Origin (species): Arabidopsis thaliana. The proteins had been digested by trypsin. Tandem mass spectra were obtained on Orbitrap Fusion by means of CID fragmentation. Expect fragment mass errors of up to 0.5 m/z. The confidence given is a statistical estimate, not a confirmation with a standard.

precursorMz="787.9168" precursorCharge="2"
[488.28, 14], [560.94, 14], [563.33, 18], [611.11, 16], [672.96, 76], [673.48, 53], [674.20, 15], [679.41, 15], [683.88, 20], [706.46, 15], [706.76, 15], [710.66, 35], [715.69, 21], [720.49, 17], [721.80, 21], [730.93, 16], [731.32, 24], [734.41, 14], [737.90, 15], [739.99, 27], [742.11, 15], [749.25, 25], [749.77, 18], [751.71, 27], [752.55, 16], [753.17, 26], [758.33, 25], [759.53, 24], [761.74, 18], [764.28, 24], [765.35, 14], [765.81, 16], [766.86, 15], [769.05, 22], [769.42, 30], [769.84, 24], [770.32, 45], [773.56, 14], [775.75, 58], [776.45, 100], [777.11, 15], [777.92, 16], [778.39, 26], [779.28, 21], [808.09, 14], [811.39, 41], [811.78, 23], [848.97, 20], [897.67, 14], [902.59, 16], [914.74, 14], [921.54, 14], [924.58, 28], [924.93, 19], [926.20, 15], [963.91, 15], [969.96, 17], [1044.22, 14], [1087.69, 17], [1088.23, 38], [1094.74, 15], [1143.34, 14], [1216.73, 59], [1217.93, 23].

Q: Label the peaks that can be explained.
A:
* 563.33 = y(5)+
* 710.66 = y(6)+ +F
* 811.39 = y(7)+ +T
* 924.58 = y(8)+ +L
* 1087.69 = y(9)+ +Y
* 1216.73 = y(10)+ +E
* 672.96 = y(11)++ +K
* 488.28 = b(4)+
* 1217.93 = y(10)+ 13C

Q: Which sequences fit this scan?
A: TEKEYLTFLAGFR [0.99]

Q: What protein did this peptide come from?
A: Thylakoid lumenal 19 kDa protein, chloroplastic (At3g63540, P82658), residues 120 to 132 (shared; other genes: 1).

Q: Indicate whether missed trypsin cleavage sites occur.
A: Yes, 1: after K3.

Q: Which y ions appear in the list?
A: y5, y6, y7, y8, y9, y10 and y11.